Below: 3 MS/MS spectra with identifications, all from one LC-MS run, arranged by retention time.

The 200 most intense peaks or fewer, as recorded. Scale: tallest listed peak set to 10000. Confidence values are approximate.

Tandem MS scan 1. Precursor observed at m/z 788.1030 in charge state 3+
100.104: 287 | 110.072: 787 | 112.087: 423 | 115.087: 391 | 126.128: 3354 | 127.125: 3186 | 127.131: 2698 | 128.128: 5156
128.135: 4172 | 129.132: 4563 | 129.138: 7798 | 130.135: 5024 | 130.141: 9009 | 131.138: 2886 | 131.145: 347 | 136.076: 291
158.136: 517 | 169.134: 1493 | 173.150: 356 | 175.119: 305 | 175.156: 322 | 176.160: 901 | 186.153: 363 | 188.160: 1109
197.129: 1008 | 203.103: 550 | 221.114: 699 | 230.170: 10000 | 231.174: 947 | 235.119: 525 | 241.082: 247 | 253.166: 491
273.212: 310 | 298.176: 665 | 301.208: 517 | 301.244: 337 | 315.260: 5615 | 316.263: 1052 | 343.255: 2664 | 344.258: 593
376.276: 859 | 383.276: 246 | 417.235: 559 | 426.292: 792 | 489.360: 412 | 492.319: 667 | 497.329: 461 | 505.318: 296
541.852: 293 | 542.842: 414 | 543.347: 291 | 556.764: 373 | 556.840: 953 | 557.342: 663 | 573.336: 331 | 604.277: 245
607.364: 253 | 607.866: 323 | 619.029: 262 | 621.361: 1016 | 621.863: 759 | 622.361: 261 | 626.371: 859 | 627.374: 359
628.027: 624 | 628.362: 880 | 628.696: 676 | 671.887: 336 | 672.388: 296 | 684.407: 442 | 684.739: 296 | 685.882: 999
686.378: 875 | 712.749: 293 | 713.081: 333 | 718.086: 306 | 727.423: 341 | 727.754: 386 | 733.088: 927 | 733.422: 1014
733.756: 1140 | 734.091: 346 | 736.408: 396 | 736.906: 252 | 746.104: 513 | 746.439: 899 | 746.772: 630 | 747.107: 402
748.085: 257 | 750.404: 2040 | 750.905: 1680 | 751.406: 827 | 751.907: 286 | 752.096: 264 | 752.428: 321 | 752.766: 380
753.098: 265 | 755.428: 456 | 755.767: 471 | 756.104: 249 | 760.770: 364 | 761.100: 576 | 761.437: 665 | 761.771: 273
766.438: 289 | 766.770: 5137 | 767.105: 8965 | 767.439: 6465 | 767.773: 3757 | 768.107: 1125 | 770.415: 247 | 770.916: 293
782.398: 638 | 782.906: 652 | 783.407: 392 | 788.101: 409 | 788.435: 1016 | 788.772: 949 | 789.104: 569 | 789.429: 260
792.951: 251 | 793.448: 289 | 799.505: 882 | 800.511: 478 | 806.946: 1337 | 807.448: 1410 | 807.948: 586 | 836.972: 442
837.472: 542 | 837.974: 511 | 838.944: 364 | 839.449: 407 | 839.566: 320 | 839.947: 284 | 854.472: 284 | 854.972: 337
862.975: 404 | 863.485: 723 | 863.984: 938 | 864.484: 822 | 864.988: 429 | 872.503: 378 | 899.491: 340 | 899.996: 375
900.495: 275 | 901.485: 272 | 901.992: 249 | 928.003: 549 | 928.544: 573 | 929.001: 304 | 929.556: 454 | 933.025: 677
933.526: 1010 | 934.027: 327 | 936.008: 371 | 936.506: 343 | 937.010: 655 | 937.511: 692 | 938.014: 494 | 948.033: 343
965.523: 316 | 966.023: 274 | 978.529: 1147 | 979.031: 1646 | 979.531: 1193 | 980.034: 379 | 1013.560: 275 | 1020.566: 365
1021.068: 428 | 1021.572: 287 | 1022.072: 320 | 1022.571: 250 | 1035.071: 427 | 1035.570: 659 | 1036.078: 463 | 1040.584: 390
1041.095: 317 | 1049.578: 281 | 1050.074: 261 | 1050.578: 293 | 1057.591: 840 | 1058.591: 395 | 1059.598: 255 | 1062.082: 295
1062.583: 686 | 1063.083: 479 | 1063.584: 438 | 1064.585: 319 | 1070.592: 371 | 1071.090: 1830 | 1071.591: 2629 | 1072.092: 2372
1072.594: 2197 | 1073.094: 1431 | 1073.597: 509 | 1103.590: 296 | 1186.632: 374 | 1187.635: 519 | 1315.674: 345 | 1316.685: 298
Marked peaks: 112.087 imm(R-NH3) | 126.128 reporter ion | 127.125 reporter ion | 127.131 reporter ion | 128.128 reporter ion | 128.135 reporter ion | 129.132 reporter ion | 129.138 reporter ion | 130.135 reporter ion | 130.141 reporter ion | 131.138 reporter ion | 131.145 reporter ion | 203.103 y2-H2O | 221.114 y2 | 230.170 tag ion | 231.174 tag ion+i | 298.176 int. PVT | 315.260 a1 | 316.263 a1+i | 343.255 b1 | 344.258 b1+i | 383.276 int. LLR | 417.235 y4 | 426.292 b2-CH4SO | 497.329 b3-CH4SO | 573.336 y5 | 626.371 b4-CH4SO | 627.374 b4-CH4SO+i | 766.770 parent-CH4SO³⁺ | 767.105 parent-CH4SO³⁺+i | 767.439 parent-CH4SO³⁺+2i | 767.773 parent-CH4SO³⁺+3i | 782.398 b9²⁺ | 782.906 b9²⁺+i | 783.407 b9²⁺+2i | 788.101 parent³⁺ | 788.435 parent³⁺+i | 788.772 parent³⁺+2i | 789.104 parent³⁺+3i | 799.505 y7 | 800.511 y7+i | 836.972 y12²⁺ | 837.472 y12²⁺+i | 837.974 y12²⁺+2i | 838.944 b10²⁺ | 839.449 b10²⁺+i | 839.947 b10²⁺+2i | 901.485 y13²⁺ | 901.992 y13²⁺+i | 928.003 y14-H2O²⁺ | 928.544 y8 | 937.010 y14²⁺ | 937.511 y14²⁺+i | 938.014 y14²⁺+2i | 1057.591 y9 | 1058.591 y9+i | 1059.598 y9+2i | 1062.583 b14-H2O²⁺ | 1063.083 b14-H2O²⁺+i | 1063.584 b14-H2O²⁺+2i | 1071.591 b14²⁺ | 1072.092 b14²⁺+i | 1072.594 b14²⁺+2i | 1073.094 b14²⁺+3i | 1186.632 y10 | 1187.635 y10+i | 1315.674 y11 | 1316.685 y11+i
Plausible peptides:
1. (tmt)-IM(ox)AEK(tmt)EEEELLRPVTT, probability 99%
Molecular formula: C97[13C]8H178N22[15N]2O34S | Calculated mass: 2361.2867 Da | Precursor mass error: +0.2 ppm | Share of listed intensity explained: 64% | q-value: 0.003 | Observed mass: 2361.287 Da

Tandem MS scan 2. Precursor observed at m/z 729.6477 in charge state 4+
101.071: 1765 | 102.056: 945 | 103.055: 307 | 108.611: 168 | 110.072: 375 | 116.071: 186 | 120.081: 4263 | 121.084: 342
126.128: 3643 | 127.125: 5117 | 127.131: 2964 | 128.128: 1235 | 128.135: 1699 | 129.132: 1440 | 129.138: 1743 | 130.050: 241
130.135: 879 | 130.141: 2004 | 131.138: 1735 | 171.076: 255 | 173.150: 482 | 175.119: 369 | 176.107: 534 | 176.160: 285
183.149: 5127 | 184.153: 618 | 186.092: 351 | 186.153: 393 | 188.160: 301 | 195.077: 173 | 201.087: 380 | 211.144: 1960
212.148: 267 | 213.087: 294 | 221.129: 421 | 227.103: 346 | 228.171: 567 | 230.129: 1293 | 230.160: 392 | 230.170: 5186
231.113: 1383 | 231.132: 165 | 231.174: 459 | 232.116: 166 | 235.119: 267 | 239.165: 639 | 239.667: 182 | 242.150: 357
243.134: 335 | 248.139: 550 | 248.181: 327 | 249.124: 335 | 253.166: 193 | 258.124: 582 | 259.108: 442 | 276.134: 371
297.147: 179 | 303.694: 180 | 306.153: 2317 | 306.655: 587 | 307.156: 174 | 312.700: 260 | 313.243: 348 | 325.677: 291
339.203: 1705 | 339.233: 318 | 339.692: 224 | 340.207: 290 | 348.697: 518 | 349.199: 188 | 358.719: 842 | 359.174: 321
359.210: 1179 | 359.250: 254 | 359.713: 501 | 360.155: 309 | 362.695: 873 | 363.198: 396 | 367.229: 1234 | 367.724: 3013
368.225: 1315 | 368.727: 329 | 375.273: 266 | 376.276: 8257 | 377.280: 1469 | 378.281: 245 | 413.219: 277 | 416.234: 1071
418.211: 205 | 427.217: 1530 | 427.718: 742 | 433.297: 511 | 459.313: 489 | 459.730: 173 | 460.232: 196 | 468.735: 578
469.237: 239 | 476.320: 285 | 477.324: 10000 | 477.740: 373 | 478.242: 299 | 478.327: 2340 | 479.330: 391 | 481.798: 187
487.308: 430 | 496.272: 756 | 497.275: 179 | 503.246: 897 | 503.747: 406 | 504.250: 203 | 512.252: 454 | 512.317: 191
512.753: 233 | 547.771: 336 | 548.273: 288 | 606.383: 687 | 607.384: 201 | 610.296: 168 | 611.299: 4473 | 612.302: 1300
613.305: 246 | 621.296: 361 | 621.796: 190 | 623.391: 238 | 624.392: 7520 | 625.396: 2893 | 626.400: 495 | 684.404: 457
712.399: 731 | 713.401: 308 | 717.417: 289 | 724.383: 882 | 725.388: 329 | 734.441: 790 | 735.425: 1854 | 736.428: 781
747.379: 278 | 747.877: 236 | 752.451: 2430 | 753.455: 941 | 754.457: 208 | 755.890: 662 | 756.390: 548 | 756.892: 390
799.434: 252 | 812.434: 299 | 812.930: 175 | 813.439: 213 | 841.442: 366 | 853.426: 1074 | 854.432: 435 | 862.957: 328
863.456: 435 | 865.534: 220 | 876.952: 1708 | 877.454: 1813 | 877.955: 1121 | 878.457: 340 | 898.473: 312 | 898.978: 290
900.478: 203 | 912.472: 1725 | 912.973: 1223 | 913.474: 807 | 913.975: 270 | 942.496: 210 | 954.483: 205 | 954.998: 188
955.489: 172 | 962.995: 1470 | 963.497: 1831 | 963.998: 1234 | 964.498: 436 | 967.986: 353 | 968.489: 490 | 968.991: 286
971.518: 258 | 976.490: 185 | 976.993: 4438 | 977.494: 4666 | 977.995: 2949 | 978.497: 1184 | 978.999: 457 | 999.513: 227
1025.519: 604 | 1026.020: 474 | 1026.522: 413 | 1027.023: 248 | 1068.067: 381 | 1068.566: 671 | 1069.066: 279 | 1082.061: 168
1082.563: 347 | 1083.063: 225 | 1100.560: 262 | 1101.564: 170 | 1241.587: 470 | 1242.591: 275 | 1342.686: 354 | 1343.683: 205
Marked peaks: 101.071 imm(Q) | 102.056 imm(E) | 110.072 imm(H) | 120.081 imm(F) | 121.084 imm(F)+i | 126.128 reporter ion | 127.125 reporter ion | 127.131 reporter ion | 128.128 reporter ion | 128.135 reporter ion | 129.132 reporter ion | 129.138 reporter ion | 130.135 reporter ion | 130.141 reporter ion | 131.138 reporter ion | 183.149 int. PI-CO | 184.153 int. PI-CO+i | 201.087 int. AE | 211.144 int. PI | 212.148 int. PI+i | 221.129 int. FT-CO | 227.103 int. EP | 230.160 y2-H2O²⁺ | 230.170 tag ion | 231.113 int. FT-H2O | 231.174 tag ion+i | 232.116 int. FT-H2O+i | 239.165 y2²⁺ | 239.667 y2²⁺+i | 242.150 int. IQ | 243.134 int. LE | 248.139 int. QF-CO | 249.124 int. FT | 276.134 int. QF | 297.147 b3-H2O²⁺ | 303.694 y3-H2O²⁺ | 306.153 b3²⁺ | 306.655 b3²⁺+i | 307.156 b3²⁺+2i | 312.700 y3²⁺ | 339.203 int. PIQ | 339.233 a1 | 340.207 int. PIQ+i | 359.250 y1-NH3 | 362.695 b4²⁺ | 363.198 b4²⁺+i | 367.229 b1 | 367.724 y4-H2O²⁺ | 368.225 y4-H2O²⁺+i | 368.727 y4-H2O²⁺+2i | 376.276 y1 | 377.280 y1+i | 378.281 y1+2i | 418.211 b5-H2O²⁺ | 427.217 b5²⁺ | 427.718 b5²⁺+i | 459.313 y2-H2O | 468.735 b6-H2O²⁺ | 469.237 b6-H2O²⁺+i | 477.324 y2 | 477.740 b6²⁺ | 478.242 b6²⁺+i | 478.327 y2+i | 479.330 y2+2i | 481.798 y6²⁺ | 496.272 b2 | 497.275 b2+i | 512.252 b7-H2O²⁺ | 512.317 int. ELRI | 512.753 b7-H2O²⁺+i | 547.771 b8-H2O²⁺ | 548.273 b8-H2O²⁺+i | 606.383 y3-H2O | 607.384 y3-H2O+i | 611.299 b3 | 612.302 b3+i | 613.305 b3+2i | 621.296 b9²⁺ | 621.796 b9²⁺+i | 624.392 y3 | 625.396 y3+i | 626.400 y3+2i | 724.383 b4 | 725.388 b4+i | 734.441 y4-H2O | 735.425 y4-NH3 | 736.428 y4-NH3+i | 747.379 b11-NH3²⁺ | 747.877 b11-NH3²⁺+i | 752.451 y4 | 753.455 y4+i | 754.457 y4+2i | 755.890 b11²⁺ | 756.390 b11²⁺+i | 756.892 b11²⁺+2i | 812.434 b12²⁺ | 812.930 b12²⁺+i | 813.439 b12²⁺+2i | 853.426 b5 | 854.432 b5+i | 865.534 y5 | 876.952 b13²⁺ | 877.454 b13²⁺+i | 877.955 b13²⁺+2i | 878.457 b13²⁺+3i | 912.472 b14²⁺ | 912.973 b14²⁺+i | 913.474 b14²⁺+2i | 913.975 b14²⁺+3i | 954.483 b6 | 955.489 b6+i | 967.986 b15-H2O²⁺ | 968.489 b15-H2O²⁺+i | 968.991 b15-H2O²⁺+2i | 976.993 b15²⁺ | 977.494 b15²⁺+i | 977.995 b15²⁺+2i | 978.497 b15²⁺+3i | 1025.519 b16²⁺ | 1026.020 b16²⁺+i | 1026.522 b16²⁺+2i | 1027.023 b16²⁺+3i | 1082.061 b17²⁺ | 1082.563 b17²⁺+i | 1083.063 b17²⁺+2i | 1241.587 b9 | 1242.591 b9+i
Plausible peptides:
1. (tmt)-HEDLETSAELRIEAEPIQFTK(tmt) selected as M+1, probability 99%
Molecular formula: C123[13C]8H210N30[15N]2O42 | Calculated mass: 2913.5489 Da | Share of listed intensity explained: 83% | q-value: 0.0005 | Observed mass: 2914.562 Da (M+1 peak)

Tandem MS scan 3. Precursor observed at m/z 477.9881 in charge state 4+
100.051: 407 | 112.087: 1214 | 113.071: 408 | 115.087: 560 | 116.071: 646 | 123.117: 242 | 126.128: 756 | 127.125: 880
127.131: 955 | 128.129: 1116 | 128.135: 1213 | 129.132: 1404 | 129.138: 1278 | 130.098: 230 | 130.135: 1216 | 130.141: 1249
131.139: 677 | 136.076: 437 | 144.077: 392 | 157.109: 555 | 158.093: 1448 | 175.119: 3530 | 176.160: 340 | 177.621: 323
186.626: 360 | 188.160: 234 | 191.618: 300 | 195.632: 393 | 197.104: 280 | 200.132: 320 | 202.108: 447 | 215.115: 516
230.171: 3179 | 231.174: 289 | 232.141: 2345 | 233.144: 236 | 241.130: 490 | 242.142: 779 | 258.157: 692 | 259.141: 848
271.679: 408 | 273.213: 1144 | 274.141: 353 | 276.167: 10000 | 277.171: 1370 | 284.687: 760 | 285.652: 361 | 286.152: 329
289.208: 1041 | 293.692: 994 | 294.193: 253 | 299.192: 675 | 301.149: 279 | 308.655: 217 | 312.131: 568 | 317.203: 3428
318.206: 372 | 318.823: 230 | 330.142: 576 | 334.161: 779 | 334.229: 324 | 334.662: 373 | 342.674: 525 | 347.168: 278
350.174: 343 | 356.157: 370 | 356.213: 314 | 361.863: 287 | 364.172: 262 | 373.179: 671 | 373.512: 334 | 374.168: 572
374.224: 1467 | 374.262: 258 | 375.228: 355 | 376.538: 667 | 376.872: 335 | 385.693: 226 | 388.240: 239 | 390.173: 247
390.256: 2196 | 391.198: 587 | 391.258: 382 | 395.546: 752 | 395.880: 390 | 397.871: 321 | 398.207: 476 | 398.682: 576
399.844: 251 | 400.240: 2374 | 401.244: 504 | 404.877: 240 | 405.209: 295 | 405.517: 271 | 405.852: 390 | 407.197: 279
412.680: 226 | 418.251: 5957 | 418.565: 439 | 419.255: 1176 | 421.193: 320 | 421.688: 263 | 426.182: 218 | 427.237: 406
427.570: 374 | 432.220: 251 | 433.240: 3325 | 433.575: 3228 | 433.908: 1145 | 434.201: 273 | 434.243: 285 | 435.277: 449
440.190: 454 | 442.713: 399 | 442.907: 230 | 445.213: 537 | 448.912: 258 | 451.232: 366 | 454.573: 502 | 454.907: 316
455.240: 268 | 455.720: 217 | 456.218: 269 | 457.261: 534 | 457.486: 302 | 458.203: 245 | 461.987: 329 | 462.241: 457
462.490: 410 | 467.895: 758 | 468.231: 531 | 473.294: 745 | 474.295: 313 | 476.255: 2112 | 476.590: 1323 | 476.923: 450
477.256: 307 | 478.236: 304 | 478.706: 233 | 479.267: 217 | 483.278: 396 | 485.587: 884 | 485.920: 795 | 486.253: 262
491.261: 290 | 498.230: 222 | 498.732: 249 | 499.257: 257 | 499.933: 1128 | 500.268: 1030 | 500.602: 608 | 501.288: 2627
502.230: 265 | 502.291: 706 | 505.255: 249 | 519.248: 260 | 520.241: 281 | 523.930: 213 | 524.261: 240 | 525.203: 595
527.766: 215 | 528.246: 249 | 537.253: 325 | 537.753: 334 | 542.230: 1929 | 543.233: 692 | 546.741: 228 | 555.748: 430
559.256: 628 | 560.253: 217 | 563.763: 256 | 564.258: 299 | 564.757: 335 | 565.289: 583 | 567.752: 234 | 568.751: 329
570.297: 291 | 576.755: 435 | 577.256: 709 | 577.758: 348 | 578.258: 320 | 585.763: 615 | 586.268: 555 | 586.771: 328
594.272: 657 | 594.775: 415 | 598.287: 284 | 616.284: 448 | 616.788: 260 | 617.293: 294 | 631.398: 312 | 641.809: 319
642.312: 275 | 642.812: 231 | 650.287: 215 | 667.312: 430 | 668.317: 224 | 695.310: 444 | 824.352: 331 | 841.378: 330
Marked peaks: 112.087 imm(R-NH3) | 126.128 reporter ion | 127.125 reporter ion | 127.131 reporter ion | 128.129 reporter ion | 128.135 reporter ion | 129.132 reporter ion | 129.138 reporter ion | 130.135 reporter ion | 130.141 reporter ion | 131.139 reporter ion | 136.076 imm(Y) | 157.109 y1-H2O | 158.093 y1-NH3 | 175.119 y1 | 230.171 tag ion | 231.174 tag ion+i | 258.157 y2-H2O | 259.141 y2-NH3 | 276.167 y2 | 277.171 y2+i | 289.208 a1 | 317.203 b1 | 318.206 b1+i | 373.179 y3-H2O | 374.168 y3-NH3 | 390.256 a2 | 391.198 y3 | 391.258 a2+i | 400.240 b2-H2O | 401.244 b2-H2O+i | 412.680 y7-NH3²⁺ | 418.251 b2 | 419.255 b2+i | 421.193 y7²⁺ | 461.987 parent-CH4SO⁴⁺ | 462.241 parent-CH4SO⁴⁺+i | 462.490 parent-CH4SO⁴⁺+2i | 501.288 b3-CH4SO | 502.291 b3-CH4SO+i | 559.256 y9²⁺ | 565.289 b3 | 616.284 y10²⁺ | 616.788 y10²⁺+i | 617.293 y10²⁺+2i | 824.352 y7-NH3 | 841.378 y7
Plausible peptides:
1. (tmt)-STM(ox)INYLLGLEDTR plus a calcium ion in place of two protons (+37.947 Da), site not determined, probability 90%
Observed mass: 1907.923 Da

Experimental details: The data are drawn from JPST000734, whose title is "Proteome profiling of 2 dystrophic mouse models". Sample species: Mus musculus. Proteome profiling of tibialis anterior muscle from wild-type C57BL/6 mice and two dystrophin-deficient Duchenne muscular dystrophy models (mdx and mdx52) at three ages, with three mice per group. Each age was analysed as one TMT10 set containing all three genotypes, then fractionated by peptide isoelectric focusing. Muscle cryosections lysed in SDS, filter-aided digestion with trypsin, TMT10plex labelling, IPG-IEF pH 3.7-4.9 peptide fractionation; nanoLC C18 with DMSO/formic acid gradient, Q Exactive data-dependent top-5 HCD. Sample conditions: strain: C57BL/6 background; material: tibialis anterior muscle; health: mixed: healthy and Duchenne muscular dystrophy models; multiplexed genotypes: wild type, mdx, mdx52 (3 mice each); fraction: IEF fraction 41. The peptides result from digestion with trypsin. Mass spectrometer: Q Exactive. Fragmentation method: HCD.